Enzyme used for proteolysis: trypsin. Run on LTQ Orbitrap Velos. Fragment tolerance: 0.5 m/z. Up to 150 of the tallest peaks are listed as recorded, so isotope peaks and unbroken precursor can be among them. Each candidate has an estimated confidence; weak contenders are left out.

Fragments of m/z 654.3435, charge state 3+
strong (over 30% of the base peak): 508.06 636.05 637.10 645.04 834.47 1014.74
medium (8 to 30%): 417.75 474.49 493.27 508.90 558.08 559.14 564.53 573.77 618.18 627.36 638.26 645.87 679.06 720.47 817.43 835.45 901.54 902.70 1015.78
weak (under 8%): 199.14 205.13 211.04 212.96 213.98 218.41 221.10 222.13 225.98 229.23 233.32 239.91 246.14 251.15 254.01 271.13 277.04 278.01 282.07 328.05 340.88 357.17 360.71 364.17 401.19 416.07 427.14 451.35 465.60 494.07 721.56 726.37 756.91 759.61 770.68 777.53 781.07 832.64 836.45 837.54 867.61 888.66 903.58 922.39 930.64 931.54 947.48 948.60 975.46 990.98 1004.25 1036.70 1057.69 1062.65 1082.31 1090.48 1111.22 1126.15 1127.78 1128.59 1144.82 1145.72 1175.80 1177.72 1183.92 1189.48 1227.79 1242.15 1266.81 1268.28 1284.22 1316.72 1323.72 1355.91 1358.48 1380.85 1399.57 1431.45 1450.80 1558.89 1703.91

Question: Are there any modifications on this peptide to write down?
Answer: Yes, it is modified: carbamidomethylation on C17.

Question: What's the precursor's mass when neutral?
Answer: A neutral mass of 1960.009 Da follows from (m/z − 1.00728) × 3.

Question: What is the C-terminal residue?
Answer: Lysine, symbol K.

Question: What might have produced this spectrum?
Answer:
* VPGYGVLTNIINGGLEC[Carbamidomethyl]GK (confidence 85%)
* VPGYGVITNIINGGIEC[Carbamidomethyl]GK (confidence 15%)
The I/L forms fit the peaks equally well.

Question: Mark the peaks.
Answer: 1014.74 -> b10, 834.47 -> y8, 508.06 -> b10++, 564.53 -> b11++, 835.45 -> y8 iso1, 901.54 -> b9, 474.49 -> y9++ or b5, 817.43 -> y8-NH3, 417.75 -> y8++, 720.47 -> y7, 1015.78 -> b10 iso1, 902.70 -> b9 iso1, 493.27 -> y4, 947.48 -> y9, 930.64 -> y9-NH3, 1127.78 -> b11, 451.35 -> b9++, 721.56 -> y7 iso1, 948.60 -> y9 iso1, 759.61 -> a8, 364.17 -> y3, 1128.59 -> b11 iso1

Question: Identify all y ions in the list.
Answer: y3, y4, y7, y8 and y9.

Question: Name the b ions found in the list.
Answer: b9, b10 and b11.

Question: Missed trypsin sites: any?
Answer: No missed cleavages.

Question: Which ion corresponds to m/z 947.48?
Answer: Assignment for m/z 947.48: y9, i.e. the last 9 residues (INGGLECGK), charge 1+.